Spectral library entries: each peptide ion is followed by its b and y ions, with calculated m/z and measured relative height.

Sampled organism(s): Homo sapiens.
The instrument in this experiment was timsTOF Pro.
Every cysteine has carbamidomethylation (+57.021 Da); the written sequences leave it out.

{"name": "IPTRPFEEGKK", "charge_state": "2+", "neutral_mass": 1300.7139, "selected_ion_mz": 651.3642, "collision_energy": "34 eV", "peak_list": {"275.208": [0.39, "y2"], "332.229": [0.96, "y3"], "461.272": [0.23, "y4"], "468.293": [0.86, "b4"], "590.314": [0.39, "y5"], "712.414": [0.37, "b6"], "834.436": [0.19, "y7"], "841.457": [0.19, "b7"], "970.499": [0.42, "b8"], "990.537": [0.35, "y8"], "1027.521": [1.00, "b9"], "1155.616": [0.35, "b10"], "1188.637": [0.44, "y10"]}}

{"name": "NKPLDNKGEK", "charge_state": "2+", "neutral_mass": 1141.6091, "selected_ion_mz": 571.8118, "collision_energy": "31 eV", "peak_list": {"276.155": [0.91, "y2"], "333.177": [0.94, "y3"], "340.198": [1.00, "b3"], "810.447": [0.73, "b7"], "867.468": [0.63, "b8"], "900.479": [0.59, "y8"], "996.511": [0.62, "b9"], "1028.573": [0.15, "y9"]}}

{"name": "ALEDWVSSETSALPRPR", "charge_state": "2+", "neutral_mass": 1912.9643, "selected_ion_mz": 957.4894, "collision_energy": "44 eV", "peak_list": {"272.172": [0.29, "y2"], "429.198": [0.67, "b4"], "525.326": [0.12, "y4"], "615.277": [1.00, "b5"], "638.410": [0.13, "y5"], "709.447": [0.65, "y6"], "897.526": [0.13, "y8"], "1017.452": [0.99, "b9"], "1026.569": [0.26, "y9"], "1200.633": [0.13, "y11"]}}

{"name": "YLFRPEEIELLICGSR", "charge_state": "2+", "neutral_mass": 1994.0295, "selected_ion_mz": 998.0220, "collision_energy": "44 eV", "peak_list": {"479.203": [1.00, "y4"], "580.324": [0.65, "b4"], "705.371": [0.29, "y6"], "806.420": [0.96, "b6"], "818.455": [0.29, "y7"], "935.462": [0.38, "b7"], "947.498": [0.79, "y8"], "1048.546": [0.15, "b8"], "1189.625": [0.78, "y10"], "1415.720": [0.37, "y12"]}}

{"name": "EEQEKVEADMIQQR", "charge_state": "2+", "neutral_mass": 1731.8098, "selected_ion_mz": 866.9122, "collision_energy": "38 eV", "peak_list": {"431.236": [0.16, "y3"], "516.194": [0.37, "b4"], "644.289": [0.34, "b5"], "675.361": [0.73, "y5"], "743.357": [0.16, "b6"], "790.388": [0.39, "y6"], "861.425": [0.87, "y7"], "872.400": [0.44, "b7"], "990.467": [1.00, "y8"], "1058.464": [0.42, "b9"], "1217.631": [0.18, "y10"]}}

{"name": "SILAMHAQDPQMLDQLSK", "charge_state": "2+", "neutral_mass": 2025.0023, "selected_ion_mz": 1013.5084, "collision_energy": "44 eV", "peak_list": {"475.287": [0.90, "y4"], "653.344": [0.43, "b6"], "724.381": [1.00, "b7"], "967.467": [0.63, "b9"], "1059.550": [0.82, "y9"], "1302.636": [0.42, "y11"], "1510.732": [0.18, "y13"]}}

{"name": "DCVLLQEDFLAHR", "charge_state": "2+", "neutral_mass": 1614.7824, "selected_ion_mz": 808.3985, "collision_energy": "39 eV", "peak_list": {"276.065": [0.69, "b2"], "375.133": [1.00, "b3"], "383.215": [0.96, "y3"], "488.217": [0.65, "b4"], "496.299": [0.82, "y4"], "643.367": [0.15, "y5"], "758.394": [0.63, "y6"], "858.403": [0.56, "b7"], "887.437": [0.87, "y7"], "1015.496": [0.79, "y8"], "1128.580": [0.16, "y9"], "1241.664": [0.31, "y10"]}}